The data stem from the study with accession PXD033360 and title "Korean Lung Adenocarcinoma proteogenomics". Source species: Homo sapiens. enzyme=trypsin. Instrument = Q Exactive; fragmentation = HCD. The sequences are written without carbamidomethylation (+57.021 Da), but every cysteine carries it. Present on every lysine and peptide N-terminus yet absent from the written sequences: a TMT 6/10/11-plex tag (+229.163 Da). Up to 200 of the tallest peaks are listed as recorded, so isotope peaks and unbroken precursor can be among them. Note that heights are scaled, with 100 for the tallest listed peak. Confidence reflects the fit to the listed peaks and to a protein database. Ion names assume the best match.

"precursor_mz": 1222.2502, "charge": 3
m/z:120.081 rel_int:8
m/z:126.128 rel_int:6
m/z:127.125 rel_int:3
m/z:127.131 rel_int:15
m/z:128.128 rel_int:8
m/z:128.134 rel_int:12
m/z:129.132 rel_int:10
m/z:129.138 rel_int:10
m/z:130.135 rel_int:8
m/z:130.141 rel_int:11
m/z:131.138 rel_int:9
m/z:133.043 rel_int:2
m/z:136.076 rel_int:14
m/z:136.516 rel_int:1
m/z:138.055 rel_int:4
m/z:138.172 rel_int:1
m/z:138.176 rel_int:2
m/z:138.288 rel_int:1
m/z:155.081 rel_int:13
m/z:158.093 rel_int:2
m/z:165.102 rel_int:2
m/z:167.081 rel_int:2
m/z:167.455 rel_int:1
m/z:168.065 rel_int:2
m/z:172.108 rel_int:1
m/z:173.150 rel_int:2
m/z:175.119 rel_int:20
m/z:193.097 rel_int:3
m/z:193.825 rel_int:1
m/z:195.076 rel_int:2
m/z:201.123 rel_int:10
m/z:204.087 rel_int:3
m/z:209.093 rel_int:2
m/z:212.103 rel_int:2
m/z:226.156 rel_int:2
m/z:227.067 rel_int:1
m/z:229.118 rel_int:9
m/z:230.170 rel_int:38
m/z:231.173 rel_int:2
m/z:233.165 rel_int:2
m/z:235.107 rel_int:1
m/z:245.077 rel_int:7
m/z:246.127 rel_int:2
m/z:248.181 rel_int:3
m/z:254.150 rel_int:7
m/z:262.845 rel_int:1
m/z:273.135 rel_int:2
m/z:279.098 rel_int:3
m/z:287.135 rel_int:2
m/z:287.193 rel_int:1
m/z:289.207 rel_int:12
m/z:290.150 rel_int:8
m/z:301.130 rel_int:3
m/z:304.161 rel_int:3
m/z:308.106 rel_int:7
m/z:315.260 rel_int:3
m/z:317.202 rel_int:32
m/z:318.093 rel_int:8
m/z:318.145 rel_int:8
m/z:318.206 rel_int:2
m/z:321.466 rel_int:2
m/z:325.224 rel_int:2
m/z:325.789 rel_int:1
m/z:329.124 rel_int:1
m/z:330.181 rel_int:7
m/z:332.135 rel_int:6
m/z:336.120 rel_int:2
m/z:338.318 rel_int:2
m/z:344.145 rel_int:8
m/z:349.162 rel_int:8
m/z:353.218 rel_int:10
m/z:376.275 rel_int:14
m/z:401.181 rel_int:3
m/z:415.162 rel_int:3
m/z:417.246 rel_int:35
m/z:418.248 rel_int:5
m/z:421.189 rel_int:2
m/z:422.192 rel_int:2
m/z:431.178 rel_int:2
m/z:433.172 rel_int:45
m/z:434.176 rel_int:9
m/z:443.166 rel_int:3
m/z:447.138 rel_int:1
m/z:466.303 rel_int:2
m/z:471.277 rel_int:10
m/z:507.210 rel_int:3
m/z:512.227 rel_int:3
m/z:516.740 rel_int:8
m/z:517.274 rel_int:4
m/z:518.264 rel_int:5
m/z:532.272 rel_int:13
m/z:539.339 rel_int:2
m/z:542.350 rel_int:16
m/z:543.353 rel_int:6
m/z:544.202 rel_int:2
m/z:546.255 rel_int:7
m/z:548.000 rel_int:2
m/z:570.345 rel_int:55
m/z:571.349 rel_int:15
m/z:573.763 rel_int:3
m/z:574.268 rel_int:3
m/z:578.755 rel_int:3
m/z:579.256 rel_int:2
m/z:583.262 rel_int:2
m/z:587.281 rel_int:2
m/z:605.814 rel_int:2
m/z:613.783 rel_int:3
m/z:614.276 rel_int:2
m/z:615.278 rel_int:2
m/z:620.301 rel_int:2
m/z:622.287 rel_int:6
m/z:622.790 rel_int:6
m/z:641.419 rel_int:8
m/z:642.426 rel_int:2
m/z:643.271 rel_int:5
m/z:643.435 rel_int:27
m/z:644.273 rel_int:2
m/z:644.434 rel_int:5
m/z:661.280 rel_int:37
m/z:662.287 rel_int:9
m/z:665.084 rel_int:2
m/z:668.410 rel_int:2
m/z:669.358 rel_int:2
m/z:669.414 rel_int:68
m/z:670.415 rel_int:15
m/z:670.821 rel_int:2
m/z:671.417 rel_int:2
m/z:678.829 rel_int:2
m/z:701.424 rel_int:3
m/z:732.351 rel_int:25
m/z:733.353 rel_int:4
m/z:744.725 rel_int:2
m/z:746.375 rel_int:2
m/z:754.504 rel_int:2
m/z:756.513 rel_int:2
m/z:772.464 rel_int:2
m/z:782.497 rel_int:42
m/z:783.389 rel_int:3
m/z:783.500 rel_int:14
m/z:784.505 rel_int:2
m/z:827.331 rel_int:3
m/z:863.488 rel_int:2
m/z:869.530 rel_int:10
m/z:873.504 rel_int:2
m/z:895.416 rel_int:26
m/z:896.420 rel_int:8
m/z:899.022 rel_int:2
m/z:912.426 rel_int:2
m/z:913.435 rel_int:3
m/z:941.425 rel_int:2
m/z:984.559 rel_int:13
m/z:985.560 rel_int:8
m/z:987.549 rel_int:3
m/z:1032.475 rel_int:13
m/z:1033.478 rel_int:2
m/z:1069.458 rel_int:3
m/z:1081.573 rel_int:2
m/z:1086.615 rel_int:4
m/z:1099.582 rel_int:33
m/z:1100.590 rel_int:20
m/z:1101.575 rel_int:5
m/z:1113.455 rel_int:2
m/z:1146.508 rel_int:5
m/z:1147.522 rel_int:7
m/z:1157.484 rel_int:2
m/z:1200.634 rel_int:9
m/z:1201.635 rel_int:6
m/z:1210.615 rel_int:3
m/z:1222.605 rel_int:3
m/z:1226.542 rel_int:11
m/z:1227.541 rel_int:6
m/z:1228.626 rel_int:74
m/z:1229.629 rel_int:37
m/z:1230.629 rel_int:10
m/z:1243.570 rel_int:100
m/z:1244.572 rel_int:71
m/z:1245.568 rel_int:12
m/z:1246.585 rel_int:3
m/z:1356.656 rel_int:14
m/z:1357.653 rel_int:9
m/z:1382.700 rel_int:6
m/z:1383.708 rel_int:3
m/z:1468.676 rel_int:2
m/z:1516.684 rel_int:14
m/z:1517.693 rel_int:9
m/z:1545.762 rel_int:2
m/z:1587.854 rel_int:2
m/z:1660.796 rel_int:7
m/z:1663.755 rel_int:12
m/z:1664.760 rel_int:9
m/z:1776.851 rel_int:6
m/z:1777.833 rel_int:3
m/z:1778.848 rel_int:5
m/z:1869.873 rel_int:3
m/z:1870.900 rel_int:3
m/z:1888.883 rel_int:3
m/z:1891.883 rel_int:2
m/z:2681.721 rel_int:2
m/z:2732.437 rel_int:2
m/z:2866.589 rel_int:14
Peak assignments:
  175.119 y_1+ +R
  304.161 y_2+ +E
  417.246 y_3+ +L
  532.272 y_4+ +D
  732.351 y_6+ +AE
  895.416 y_7+ +Y
  1032.475 y_8+ +H
  516.740 y_8++
  1146.508 y_9+ +N
  573.763 y_9++
  1243.570 y_10+ +P
  622.287 y_10++
  1356.656 y_11+ +I
  678.829 y_11++
  1516.684 y_12+ +C
  1663.755 y_13+ +F
  1776.851 y_14+ +L
  317.202 b_1+ +S
  471.277 b_3+ +PG
  570.345 b_4+ +V
  669.414 b_5+ +V
  782.497 b_6+ +I
  869.530 b_7+ +S
  984.559 b_8+ +D
  1099.582 b_9+ +D
  1228.626 b_10+ +E
  1382.700 b_12+ +PG
  1545.762 b_13+ +Y
  1660.796 b_14+ +D
  158.093 y_1-NH3+
  287.135 y_2-NH3+
  1226.542 y_10-NH3+
  1081.573 b_9-H2O+
  1210.615 b_10-H2O+
  1870.900 b_16-H2O+
  289.207 a_1+
  542.350 a_4+
  641.419 a_5+
  754.504 a_6+
  1200.634 a_10+
  155.081 internal PG
  201.123 internal IS
  212.103 internal PN
  227.067 internal DE-H2O
  229.118 internal DL
  235.107 internal YA
  245.077 internal DE
  254.150 internal PGV
  273.135 internal HY-CO
  279.098 internal YD
  301.130 internal HY
  308.106 internal FC
  318.093 internal SDD
  318.145 internal PGY
  336.120 internal GYD
  344.145 internal DLD
  349.162 internal PNH
  353.218 internal PGVV
  421.189 internal LFC
  431.178 internal ISDD
  433.172 internal PGYD
  447.138 internal SDDE
  466.303 internal PGVVI
  507.210 internal YDLD
  512.227 internal PNHY
  546.255 internal PGYDL
  583.262 internal PNHYA
  661.280 internal PGYDLD
  120.081 imm F
  133.043 imm C(cam)
  136.076 imm Y
  230.170 cleaved tag
  126.128 tag reporter
  127.125 tag reporter
  127.131 tag reporter
  128.128 tag reporter
  128.134 tag reporter
  129.132 tag reporter
  129.138 tag reporter
  130.135 tag reporter
  130.141 tag reporter
  131.138 tag reporter
  231.173 cleaved tag M+1
  318.206 b_1+ M+1
  418.248 y_3+ M+1
  434.176 internal PGYD M+1
  543.353 a_4+ M+1
  571.349 b_4+ M+1
  574.268 y_9++ M+1
  622.790 y_10++ M+1
  642.426 a_5+ M+1
  662.287 internal PGYDLD M+1
  670.415 b_5+ M+1
  671.417 b_5+ M+2
  733.353 y_6+ M+1
  783.500 b_6+ M+1
  784.505 b_6+ M+2
  896.420 y_7+ M+1
  985.560 b_8+ M+1
  1033.478 y_8+ M+1
  1100.590 b_9+ M+1
  1201.635 a_10+ M+1
  1227.541 y_10-NH3+ M+1
  1229.629 b_10+ M+1
  1230.629 b_10+ M+2
  1244.572 y_10+ M+1
  1245.568 y_10+ M+2
  1357.653 y_11+ M+1
  1383.708 b_12+ M+1
  1517.693 y_12+ M+1
  1664.760 y_13+ M+1
Matches:
  SPGVVISDDEPGYDLDLFCIPNHYAEDLER - near certain, 99%
PTMs: only the fixed ones
Elemental formula: C159[13C]4H243N38[15N]O55S
Calculated mass: 3663.7242 Da
Precursor error: +1.2 ppm
Matched intensity: 83%
Bond coverage: 25 of 29
Taxon: Homo sapiens
Observed mass: 3663.729 Da